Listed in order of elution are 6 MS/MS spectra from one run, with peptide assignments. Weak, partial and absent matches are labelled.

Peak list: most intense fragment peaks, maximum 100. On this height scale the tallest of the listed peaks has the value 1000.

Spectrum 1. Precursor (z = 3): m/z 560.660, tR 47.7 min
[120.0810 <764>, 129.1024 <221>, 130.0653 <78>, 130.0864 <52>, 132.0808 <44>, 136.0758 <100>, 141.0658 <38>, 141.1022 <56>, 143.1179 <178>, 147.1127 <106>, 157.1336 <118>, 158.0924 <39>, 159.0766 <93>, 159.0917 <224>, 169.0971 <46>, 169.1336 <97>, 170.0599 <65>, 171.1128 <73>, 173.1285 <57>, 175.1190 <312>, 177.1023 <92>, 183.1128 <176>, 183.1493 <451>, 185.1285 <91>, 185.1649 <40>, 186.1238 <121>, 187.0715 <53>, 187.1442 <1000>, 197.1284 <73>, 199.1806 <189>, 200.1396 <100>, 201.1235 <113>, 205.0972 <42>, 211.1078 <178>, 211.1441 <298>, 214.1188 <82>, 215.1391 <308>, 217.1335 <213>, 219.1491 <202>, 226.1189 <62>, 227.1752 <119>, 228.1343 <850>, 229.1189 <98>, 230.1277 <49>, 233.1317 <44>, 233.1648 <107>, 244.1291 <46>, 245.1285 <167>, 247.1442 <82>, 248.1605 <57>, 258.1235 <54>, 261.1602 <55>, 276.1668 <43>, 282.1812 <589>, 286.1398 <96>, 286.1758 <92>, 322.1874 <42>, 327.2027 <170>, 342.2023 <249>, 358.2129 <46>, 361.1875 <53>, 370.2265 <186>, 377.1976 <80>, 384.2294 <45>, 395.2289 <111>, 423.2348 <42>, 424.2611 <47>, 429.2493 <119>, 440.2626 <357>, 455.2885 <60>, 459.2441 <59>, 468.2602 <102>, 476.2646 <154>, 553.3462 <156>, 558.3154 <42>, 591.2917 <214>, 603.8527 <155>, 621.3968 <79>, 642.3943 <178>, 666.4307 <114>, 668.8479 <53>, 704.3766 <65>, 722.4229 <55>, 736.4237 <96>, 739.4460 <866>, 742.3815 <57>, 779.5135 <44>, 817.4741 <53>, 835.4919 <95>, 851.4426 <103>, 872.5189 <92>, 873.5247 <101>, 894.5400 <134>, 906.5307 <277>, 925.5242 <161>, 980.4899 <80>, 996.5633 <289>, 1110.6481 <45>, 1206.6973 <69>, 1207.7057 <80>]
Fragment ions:
ion	m/z
y1 +R	175.1190
y5	642.3943
y6 +P	739.4460
y6++	370.2265
y7 +W	925.5242
y8 +A	996.5633
y10 +PI	1206.6973
y10++	603.8527
b2 +LN	228.1343
b3 +V	327.2027
y1-NH3	158.0924
y6-NH3	722.4229
b2-NH3	211.1078
a2	200.1396
internal PIA	282.1812
internal FPI	358.2129
internal NVF	361.1875
internal FPIA	429.2493
internal PIAW	468.2602
F immonium	120.0810
W immonium	159.0917
y10 isotope	1207.7057
Sequence: LNVFPIAWPPLKER (99%)
Intensity explained: 38%
Species: Aliivibrio salmonicida
Precursor neutral mass: 1678.958 Da
Order not shown by the fragments: L1-N2, P5-I6, P10-E13

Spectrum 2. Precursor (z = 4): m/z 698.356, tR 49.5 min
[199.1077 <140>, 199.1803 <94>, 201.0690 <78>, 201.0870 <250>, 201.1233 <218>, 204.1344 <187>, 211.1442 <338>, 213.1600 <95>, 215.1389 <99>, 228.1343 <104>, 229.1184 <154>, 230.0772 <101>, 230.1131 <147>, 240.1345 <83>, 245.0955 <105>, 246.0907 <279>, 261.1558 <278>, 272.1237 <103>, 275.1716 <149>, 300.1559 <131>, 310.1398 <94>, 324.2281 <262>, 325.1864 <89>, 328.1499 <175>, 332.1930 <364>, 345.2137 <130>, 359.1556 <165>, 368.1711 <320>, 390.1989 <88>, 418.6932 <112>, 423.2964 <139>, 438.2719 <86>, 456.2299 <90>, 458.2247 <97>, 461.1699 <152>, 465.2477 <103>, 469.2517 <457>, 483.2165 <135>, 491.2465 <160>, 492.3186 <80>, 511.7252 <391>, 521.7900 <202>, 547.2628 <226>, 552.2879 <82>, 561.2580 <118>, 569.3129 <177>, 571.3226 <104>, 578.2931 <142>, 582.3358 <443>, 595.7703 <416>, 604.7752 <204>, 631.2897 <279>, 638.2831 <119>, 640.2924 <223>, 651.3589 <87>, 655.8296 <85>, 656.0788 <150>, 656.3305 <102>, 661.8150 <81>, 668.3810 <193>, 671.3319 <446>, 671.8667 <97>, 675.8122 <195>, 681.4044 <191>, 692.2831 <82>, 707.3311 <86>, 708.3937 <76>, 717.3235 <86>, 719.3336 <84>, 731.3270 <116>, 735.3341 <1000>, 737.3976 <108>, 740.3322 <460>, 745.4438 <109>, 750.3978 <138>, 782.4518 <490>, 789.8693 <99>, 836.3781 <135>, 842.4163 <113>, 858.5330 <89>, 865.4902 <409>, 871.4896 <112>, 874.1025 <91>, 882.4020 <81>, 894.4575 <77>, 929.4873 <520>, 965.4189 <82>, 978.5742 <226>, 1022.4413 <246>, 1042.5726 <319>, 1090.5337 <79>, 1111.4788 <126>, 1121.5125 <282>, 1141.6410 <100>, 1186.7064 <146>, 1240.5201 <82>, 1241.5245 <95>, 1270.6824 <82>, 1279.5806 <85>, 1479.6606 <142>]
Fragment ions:
ion	m/z
y2 +GK	204.1344
y3 +G	261.1558
y4 +A	332.1930
y5 +H	469.2517
y6 +L	582.3358
y7 +V	681.4044
y8 +T	782.4518
y9 +M(+15.99)	929.4873
y9++	465.2477
y10 +I	1042.5726
y10++	521.7900
y11 +V	1141.6410
y11++	571.3226
y12 +E	1270.6824
y15++ +SAA	750.3978
y21++	1090.5337
y25+++	874.1025
y25++++	655.8296
y9-CH4SO	865.4902
y10-CH4SO	978.5742
internal SAA	230.1131
internal AAE	272.1237
internal AEV	300.1559
internal PTE-H2O	310.1398
internal PTE	328.1499
internal SAAE	359.1556
internal PTEIH	578.2931
internal PTEIHE	707.3311
y25++++ isotope	656.0788
y25++++ 2nd isotope	656.3305
Sequence: GIPTEIHEEEGVSAAEVIM(+15.99)TVLHAGGK (99%)
Intensity explained: 35%
Species: Aliivibrio salmonicida
Precursor neutral mass: 2789.395 Da
Order not shown by the fragments: G1-I2, P3-I6, H7-V12, S13-A15, G26-K27
Likely co-fragmented peptide: MNPLLVSVEDNFPM(+15.99)TDAGK [z=3] - b2 246.0907, y3 275.1716, y4 390.1989, b4 456.2299, y5 491.2465, b5 569.3129, y6 638.2831, b6 668.3810, y7 735.3341, y8 882.4020, y10 1111.4788, y11 1240.5201

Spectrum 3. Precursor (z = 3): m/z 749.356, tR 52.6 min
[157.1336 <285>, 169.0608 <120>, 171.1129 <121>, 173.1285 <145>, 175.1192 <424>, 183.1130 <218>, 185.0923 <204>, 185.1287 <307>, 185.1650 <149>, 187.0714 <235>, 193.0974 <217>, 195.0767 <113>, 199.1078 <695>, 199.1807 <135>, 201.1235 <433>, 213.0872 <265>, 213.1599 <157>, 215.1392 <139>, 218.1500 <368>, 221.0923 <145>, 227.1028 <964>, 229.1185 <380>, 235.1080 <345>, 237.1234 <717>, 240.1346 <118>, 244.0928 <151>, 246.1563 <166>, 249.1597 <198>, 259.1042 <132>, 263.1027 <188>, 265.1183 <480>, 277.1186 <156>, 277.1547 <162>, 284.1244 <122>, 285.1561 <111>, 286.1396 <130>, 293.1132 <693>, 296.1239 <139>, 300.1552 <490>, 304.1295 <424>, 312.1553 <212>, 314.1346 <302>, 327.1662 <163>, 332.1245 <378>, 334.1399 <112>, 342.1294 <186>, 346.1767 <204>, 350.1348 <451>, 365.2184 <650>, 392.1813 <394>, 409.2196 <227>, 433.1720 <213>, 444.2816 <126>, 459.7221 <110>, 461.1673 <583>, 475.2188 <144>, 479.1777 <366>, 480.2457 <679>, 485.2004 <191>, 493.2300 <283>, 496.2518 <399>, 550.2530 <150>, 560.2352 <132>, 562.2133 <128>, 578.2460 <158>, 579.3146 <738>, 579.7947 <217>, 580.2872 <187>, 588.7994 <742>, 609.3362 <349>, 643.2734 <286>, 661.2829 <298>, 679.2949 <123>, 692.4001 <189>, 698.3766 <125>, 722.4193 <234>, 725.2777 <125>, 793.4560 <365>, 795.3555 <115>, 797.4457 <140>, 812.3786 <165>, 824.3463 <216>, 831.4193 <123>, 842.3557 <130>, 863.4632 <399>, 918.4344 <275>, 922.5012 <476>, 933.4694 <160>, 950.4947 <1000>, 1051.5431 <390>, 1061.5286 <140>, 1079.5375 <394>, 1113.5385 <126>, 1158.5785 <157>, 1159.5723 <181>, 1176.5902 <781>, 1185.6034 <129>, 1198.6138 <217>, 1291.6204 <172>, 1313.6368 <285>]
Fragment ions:
ion	m/z
y2 +AK	218.1500
y3 +F	365.2184
y3++	183.1130
y4 +D	480.2457
y5 +V	579.3146
y6 +L	692.4001
y8 +NG	863.4632
y9 +S	950.4947
y10 +E	1079.5375
y11 +P	1176.5902
y11++	588.7994
y12 +D	1291.6204
b2 +EG	187.0714
b3 +Y	350.1348
b4 +E	479.1777
b5 +V	578.2460
b6 +T	679.2949
b7 +Y	842.3557
y2-NH3	201.1235
y9-NH3	933.4694
y10-H2O	1061.5286
y11-H2O	1158.5785
y11-NH3	1159.5723
y11-H2O++	579.7947
y11-NH3++	580.2872
b2-H2O	169.0608
b3-H2O	332.1245
b4-H2O	461.1673
b5-H2O	560.2352
b6-H2O	661.2829
b7-H2O	824.3463
a5	550.2530
internal SNG	259.1042
internal NGL	285.1561
internal PES-H2O	296.1239
internal PES	314.1346
internal DFA	334.1399
internal DPE	342.1294
internal YEV	392.1813
internal PESNG	485.2004
internal YEVT	493.2300
Sequence: EGYEVTYLDPESNGLVDFAK (99%)
Intensity explained: 46%
Species: Aliivibrio salmonicida
Precursor neutral mass: 2245.046 Da
Order not shown by the fragments: E1-G2, N13-G14, A19-K20
Likely co-fragmented peptide: LADFEEALLSYAR [z=2] - y1 175.1192, b2 185.1287, y2 246.1563, b3 300.1552, y3 409.2196, y4 496.2518, y5 609.3362, y6 722.4193, y7 793.4560, y8 922.5012, y9 1051.5431, y10 1198.6138, y11 1313.6368

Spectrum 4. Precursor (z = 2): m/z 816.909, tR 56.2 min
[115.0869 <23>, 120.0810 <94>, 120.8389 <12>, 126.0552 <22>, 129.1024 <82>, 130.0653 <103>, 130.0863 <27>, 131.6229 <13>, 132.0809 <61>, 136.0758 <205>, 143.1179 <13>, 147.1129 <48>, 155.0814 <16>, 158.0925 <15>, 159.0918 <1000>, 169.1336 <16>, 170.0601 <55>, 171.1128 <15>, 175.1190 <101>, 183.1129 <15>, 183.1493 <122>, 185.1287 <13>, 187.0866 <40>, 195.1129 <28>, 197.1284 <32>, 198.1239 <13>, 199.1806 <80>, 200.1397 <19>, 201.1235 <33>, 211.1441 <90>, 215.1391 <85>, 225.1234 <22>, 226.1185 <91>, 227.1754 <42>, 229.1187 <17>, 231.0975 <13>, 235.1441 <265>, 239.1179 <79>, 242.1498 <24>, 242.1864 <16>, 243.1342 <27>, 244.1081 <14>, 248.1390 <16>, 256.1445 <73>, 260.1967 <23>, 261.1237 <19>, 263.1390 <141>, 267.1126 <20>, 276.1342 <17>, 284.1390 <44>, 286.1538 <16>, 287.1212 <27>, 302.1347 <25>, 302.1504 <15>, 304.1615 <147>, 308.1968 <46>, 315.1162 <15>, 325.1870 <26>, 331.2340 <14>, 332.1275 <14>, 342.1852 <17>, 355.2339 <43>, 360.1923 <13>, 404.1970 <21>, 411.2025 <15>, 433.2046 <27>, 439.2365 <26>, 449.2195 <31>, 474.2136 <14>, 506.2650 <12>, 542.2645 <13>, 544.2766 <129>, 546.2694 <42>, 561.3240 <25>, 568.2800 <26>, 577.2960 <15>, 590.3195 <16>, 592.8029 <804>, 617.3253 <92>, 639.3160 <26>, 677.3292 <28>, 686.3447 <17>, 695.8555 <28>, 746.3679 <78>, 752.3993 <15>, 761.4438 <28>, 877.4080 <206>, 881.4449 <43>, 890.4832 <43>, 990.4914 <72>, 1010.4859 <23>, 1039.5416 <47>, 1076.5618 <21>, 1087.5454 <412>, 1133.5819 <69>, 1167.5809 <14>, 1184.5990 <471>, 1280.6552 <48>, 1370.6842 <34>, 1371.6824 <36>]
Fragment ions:
ion	m/z
y1 +R	175.1190
y2 +E	304.1615
y3 +E	433.2046
y5 +AI	617.3253
y6 +E	746.3679
y7 +M	877.4080
y8 +I	990.4914
y9++ +P	544.2766
y10 +P	1184.5990
y10++	592.8029
y11 +W	1370.6842
b2 +YV	263.1390
b3 +W	449.2195
b4 +P	546.2694
y1-NH3	158.0925
y2-H2O	286.1538
y10-NH3	1167.5809
y11-NH3++	677.3292
a2	235.1441
internal PI-CO	183.1493
internal AI	185.1287
internal PP	195.1129
internal PI	211.1441
internal IE-CO	215.1391
internal IE-H2O	225.1234
internal IE	243.1342
internal WP-CO	256.1445
internal WP	284.1390
internal PPI	308.1968
internal MEA	332.1275
internal PIM	342.1852
internal PPIM	439.2365
internal PIMEA	542.2645
internal PPIME	568.2800
internal PPIMEA	639.3160
Y immonium	136.0758
W immonium	159.0918
y11 isotope	1371.6824
Sequence: YVWPPIMEAIEER (99%)
Intensity explained: 67%
Species: Aliivibrio salmonicida
Precursor neutral mass: 1631.803 Da
Order not shown by the fragments: Y1-V2, A9-I10

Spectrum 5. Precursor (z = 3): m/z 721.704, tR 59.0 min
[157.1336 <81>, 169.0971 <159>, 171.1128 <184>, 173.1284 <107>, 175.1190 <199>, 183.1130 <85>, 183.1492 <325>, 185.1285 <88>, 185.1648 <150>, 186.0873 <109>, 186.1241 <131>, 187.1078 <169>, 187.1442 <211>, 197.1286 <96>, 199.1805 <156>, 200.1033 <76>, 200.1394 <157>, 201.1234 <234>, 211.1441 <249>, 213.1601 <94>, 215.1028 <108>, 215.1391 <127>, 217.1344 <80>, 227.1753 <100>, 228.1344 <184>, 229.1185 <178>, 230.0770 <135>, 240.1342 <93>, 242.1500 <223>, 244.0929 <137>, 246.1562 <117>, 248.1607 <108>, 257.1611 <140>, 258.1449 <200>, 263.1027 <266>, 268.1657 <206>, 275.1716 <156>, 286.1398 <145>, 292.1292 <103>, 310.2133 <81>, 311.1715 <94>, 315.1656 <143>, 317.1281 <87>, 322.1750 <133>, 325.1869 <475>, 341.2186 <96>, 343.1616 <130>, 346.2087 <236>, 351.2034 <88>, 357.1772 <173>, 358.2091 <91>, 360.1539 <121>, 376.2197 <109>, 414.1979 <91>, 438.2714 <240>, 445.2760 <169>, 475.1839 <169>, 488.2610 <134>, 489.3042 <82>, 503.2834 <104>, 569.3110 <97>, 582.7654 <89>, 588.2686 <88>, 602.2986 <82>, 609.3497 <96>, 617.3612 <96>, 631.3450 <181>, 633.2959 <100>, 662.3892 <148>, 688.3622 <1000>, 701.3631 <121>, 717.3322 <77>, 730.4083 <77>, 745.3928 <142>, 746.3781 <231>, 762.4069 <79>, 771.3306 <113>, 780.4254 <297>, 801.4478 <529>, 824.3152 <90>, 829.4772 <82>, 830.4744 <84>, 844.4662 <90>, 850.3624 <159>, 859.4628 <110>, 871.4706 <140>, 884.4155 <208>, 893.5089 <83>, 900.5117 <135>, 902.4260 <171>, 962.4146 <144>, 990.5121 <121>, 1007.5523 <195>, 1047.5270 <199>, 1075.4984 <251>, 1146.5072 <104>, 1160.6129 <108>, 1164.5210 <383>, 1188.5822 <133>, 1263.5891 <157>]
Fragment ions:
ion	m/z
y2 +QK	275.1716
y3 +A	346.2087
y4 +V	445.2760
y6 +AD	631.3450
y7 +G	688.3622
y8 +L	801.4478
y9 +V	900.5117
y14++	745.3928
b3 +EGK	315.1656
b8	902.4260
b10 +FD	1164.5210
b10++	582.7654
b11 +V	1263.5891
y2-H2O	257.1611
y2-NH3	258.1449
b7-H2O	771.3306
b8-H2O	884.4155
b10-H2O	1146.5072
internal LGA	242.1500
internal GAD	244.0929
internal ADV	286.1398
internal VLGA	341.2186
internal GADV	343.1616
internal LGAD	357.1772
internal PFD	360.1539
internal DVAQ	414.1979
internal PFDD	475.1839
internal PFDDL	588.2686
Sequence: EGKPFDDLFDVVLGADVAQK (99%)
Intensity explained: 36%
Species: Aliivibrio salmonicida
Precursor neutral mass: 2162.090 Da
Order not shown by the fragments: E1-K3, P4-D6, D7-L8, F9-D10, A15-D16, Q19-K20
Likely co-fragmented peptide: MKGDIGVIGLAVMGQNLILNMNDHGFK [z=4] - y3 351.2034, y4 488.2610, b6 602.2986, b7 701.3631, y6 717.3322, b9 871.4706, y8 962.4146, y9 1075.4984, y10 1188.5822

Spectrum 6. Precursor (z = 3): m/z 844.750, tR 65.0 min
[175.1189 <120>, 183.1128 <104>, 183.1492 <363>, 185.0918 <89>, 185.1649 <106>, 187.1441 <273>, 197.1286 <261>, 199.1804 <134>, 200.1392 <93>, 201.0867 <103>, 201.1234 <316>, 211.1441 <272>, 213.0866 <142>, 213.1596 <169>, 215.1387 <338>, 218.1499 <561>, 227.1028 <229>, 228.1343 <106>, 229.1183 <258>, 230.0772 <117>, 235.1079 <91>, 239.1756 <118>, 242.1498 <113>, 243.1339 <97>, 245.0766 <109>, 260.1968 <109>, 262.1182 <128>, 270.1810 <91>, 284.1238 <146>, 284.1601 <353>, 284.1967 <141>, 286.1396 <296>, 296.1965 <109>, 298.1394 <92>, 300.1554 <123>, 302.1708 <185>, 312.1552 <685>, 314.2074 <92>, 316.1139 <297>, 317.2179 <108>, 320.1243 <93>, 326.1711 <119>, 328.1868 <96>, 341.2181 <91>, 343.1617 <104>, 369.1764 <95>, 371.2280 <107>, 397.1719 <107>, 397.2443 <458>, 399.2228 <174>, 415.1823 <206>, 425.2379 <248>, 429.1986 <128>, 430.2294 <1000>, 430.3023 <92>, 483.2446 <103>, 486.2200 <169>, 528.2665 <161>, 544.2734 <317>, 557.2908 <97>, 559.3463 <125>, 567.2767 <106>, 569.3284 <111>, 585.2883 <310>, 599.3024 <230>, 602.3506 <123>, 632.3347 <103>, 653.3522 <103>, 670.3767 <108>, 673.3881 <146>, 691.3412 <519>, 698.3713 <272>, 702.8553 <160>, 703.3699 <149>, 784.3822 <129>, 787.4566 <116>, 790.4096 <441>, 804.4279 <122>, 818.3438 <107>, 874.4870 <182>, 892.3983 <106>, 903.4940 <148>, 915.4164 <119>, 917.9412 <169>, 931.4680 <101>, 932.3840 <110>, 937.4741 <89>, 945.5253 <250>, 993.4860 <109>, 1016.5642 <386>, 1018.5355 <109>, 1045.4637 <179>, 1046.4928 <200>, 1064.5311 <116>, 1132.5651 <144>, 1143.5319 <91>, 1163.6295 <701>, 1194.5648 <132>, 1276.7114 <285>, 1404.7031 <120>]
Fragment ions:
ion	m/z
y2 +AK	218.1499
y4 +PD	430.2294
y5 +N	544.2734
y6 +F	691.3412
y7 +V	790.4096
y8 +L	903.4940
y10 +DN	1132.5651
y16++	917.9412
b3 +VAE	300.1554
b4 +D	415.1823
b5 +L	528.2665
b6 +G	585.2883
b7 +I	698.3713
y2-H2O	200.1392
y2-NH3	201.1234
b4-H2O	397.1719
b6-H2O	567.2767
a6	557.2908
a7	670.3767
internal PDA	284.1238
internal LGI	284.1967
internal DLG	286.1396
internal PVD	312.1552
internal AED	316.1139
internal VDL	328.1868
internal DNL	343.1617
internal DLGI	399.2228
internal IPVD	425.2379
internal AEDL	429.1986
Sequence: VAEDLGIPVDLMM(+15.99)DNLVFNPDAK (65%) / VAEDLGIPVDLM(+15.99)MDNLVFNPDAK (35%)
The peaks do not settle the modification site.
Species: Aliivibrio salmonicida
Precursor neutral mass: 2531.228 Da

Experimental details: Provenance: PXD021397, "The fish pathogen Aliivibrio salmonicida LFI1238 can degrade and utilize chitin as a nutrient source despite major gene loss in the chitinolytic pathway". The sample was obtained from Aliivibrio salmonicida LFI1238. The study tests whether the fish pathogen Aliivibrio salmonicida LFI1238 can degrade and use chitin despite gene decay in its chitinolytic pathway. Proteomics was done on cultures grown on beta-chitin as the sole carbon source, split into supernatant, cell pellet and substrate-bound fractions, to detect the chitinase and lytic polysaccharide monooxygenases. Cleaved with trypsin. Data were collected with HCD fragmentation on Q Exactive.